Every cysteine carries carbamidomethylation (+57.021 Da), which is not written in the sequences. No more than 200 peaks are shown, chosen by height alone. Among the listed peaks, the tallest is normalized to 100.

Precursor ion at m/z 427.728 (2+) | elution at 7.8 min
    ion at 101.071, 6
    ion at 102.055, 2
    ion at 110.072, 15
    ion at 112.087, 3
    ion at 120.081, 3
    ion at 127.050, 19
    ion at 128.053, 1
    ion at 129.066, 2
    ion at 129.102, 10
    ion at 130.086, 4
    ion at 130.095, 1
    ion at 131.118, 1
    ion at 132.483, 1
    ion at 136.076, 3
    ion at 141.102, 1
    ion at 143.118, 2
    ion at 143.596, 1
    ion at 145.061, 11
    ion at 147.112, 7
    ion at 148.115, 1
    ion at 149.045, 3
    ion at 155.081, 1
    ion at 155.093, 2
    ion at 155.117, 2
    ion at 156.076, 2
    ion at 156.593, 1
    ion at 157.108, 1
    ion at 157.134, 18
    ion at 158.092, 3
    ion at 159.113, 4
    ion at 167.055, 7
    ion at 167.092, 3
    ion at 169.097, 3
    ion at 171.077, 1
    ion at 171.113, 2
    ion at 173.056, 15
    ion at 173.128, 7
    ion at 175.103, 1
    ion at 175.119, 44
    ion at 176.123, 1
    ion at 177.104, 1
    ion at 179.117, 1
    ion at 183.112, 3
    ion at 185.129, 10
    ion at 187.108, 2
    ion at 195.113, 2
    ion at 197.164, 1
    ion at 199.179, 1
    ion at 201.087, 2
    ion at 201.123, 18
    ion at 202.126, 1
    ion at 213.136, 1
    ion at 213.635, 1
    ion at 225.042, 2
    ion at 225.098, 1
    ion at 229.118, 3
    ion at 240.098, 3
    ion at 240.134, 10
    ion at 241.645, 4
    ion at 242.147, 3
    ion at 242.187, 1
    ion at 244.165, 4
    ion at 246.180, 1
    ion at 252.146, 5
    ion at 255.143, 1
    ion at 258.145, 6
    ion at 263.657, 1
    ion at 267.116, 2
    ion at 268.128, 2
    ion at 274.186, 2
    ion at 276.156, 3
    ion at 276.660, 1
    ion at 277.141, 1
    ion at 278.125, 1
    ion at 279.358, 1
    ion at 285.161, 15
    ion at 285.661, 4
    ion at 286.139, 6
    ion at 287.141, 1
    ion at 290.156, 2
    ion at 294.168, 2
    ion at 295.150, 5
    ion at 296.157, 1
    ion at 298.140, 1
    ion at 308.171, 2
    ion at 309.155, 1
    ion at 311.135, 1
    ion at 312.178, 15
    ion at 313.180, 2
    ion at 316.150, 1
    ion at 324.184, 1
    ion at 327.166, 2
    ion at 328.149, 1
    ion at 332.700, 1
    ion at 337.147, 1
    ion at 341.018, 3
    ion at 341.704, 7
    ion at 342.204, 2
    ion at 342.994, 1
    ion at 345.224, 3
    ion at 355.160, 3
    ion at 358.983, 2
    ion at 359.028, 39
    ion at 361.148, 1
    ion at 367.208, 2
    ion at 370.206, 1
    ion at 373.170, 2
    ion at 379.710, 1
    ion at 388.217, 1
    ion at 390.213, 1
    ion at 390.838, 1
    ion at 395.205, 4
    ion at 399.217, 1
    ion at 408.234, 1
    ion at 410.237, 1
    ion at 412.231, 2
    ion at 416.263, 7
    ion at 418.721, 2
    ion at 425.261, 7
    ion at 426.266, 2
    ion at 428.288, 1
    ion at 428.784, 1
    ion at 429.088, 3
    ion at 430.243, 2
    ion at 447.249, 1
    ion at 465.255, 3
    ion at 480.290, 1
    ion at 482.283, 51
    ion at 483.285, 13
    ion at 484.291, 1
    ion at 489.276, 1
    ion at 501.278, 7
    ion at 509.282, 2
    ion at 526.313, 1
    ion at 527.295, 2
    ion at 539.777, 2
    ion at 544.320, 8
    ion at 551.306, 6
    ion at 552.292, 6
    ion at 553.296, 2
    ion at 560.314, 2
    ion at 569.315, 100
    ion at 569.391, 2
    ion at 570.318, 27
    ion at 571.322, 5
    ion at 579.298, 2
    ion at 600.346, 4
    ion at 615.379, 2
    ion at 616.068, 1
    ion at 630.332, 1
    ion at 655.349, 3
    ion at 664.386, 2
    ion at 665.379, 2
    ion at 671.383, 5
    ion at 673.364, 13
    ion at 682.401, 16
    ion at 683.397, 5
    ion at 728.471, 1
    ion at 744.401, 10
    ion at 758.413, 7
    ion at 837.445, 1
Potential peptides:
  GDLSGLHR | 99%
PTMs: none | Elemental formula: C35H59N13O12 | Calculated mass: 853.4406 Da | Matched intensity: 58% | Backbone bonds with an ion: 7 of 7 | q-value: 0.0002 | Measured neutral mass: 853.441 Da
Assigned peaks: y5 (569.315), y4 (482.283), y1 (175.119), y5+i (570.318), int. LS (201.123), y6 (682.401), y5(2+) (285.161), Imm-H (110.072), y2 (312.178), b2 (173.056), y4+i (483.285), a2 (145.061), int. LS-CO (173.128), y6(2+) (341.704), y3 (425.261), b3 (286.139), y5-H2O (551.306), a3 (258.145), y5-NH3 (552.292), y2-NH3 (295.150), y5+2i (571.322), int. SGLH (395.205), y5(2+)+i (285.661), y4(2+) (241.645), y1-NH3 (158.092), y4-NH3 (465.255), b4-H2O (355.160), int. DL (229.118), Imm-R-NH3 (112.087), y5-H2O(2+) (276.156), int. LS-H2O (183.112), int. GL-CO (143.118), y5-NH3+i (553.296), y6(2+)+i (342.204), int. GLH (308.171), y3+i (426.266), b4 (373.170), b3-H2O (268.128), y2+i (313.180), y2-H2O (294.168), y6-NH3 (665.379), prec-H2O(2+) (418.721), int. GL (171.113), y6-H2O (664.386), int. DLS (316.150), y6-H2O(2+) (332.700), y1-H2O (157.108), y5-H2O(2+)+i (276.660), y7-H2O(2+) (390.213), y1+i (176.123), int. LS+i (202.126), y4+2i (484.291), y7(2+) (399.217), y3-NH3 (408.234), int. DLS-H2O (298.140), b3+i (287.141)

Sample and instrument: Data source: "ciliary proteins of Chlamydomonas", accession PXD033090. Taxon: Chlamydomonas reinhardtii. The sample: strain: 21gr (CC-1690, mt+); genotype: wild type; material: cilia. The digest was prepared with trypsin. Measured on Q Exactive HF (HCD).